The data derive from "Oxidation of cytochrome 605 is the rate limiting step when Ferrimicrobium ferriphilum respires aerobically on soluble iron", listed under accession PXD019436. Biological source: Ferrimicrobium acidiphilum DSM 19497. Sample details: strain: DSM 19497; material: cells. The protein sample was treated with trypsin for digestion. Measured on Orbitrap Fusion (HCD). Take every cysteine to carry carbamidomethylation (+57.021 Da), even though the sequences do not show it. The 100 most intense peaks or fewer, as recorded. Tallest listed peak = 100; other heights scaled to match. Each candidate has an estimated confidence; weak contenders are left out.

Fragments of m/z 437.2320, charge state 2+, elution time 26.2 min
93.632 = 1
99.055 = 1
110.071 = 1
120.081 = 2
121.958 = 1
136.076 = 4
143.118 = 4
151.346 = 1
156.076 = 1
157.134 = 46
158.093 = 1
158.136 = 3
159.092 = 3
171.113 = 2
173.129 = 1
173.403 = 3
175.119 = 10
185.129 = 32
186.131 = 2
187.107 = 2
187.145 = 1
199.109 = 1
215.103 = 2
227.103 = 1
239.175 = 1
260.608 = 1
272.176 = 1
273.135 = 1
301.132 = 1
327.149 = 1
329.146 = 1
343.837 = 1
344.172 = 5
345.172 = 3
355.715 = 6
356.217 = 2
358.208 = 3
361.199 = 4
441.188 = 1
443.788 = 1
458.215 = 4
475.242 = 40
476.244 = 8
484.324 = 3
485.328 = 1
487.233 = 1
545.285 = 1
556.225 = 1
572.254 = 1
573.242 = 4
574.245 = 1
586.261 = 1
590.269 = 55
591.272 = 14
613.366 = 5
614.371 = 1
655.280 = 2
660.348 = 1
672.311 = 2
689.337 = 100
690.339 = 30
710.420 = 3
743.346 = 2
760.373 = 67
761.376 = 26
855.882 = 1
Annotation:
- int. AV-CO, 143.118
- a2, 157.134
- y1-NH3, 158.093
- a2 isotope, 158.136
- imm W, 159.092
- int. AV, 171.113
- y1, 175.119
- b2, 185.129
- b2 isotope, 186.131
- int. VD-CO, 187.107
- int. VD, 215.103
- int. NW-CO, 273.135
- int. NW, 301.132
- int. VDN, 329.146
- y2-NH3, 344.172
- y2, 361.199
- y3-NH3, 458.215
- y3, 475.242
- y3 isotope, 476.244
- y4-H2O, 572.254
- y4-NH3, 573.242
- y4-NH3 isotope, 574.245
- y4, 590.269
- y4 isotope, 591.272
- y5-NH3, 672.311
- y5, 689.337
- y5 isotope, 690.339
- y6-NH3, 743.346
- y6, 760.373
- y6 isotope, 761.376
Call: LAVDNWR, 99%
Chemical formula: C39H60N12O11
Share of listed intensity explained: 89%
Bond coverage: 6 of 6
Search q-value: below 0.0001
Taxon: Ferrimicrobium acidiphilum
Observed mass: 872.449 Da
Order not shown by the fragments: none